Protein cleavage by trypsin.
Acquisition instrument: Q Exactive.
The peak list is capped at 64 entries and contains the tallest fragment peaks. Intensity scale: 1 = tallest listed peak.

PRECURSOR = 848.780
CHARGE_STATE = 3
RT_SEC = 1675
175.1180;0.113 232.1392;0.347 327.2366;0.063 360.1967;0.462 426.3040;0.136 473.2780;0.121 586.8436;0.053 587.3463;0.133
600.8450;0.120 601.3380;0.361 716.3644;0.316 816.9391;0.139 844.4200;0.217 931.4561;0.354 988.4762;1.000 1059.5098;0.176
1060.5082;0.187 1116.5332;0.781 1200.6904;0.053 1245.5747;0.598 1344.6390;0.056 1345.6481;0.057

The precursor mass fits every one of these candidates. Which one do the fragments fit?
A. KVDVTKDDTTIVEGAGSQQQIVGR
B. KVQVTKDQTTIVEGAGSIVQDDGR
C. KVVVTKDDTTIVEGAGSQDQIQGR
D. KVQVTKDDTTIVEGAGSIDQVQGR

C. The b and y ion matches total 2 for A, 2 for B, 17 for C and 3 for D.

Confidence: 99%
Fragment matches: y1 (175.1180) | y2 (232.1392) | y3 (360.1967) | y4 (473.2780) | y5 (601.3380) | y6 (716.3644) | y7 (844.4200) | y8 (931.4561) | y9 (988.4762) | y10 (1059.5098) | y11 (1116.5332) | y12 (1245.5747) | y13 (1344.6390) | b3 (327.2366) | b4 (426.3040) | b11 (1200.6904) | b11²⁺ (600.8450) | y10 13C (1060.5082) | y13 13C (1345.6481)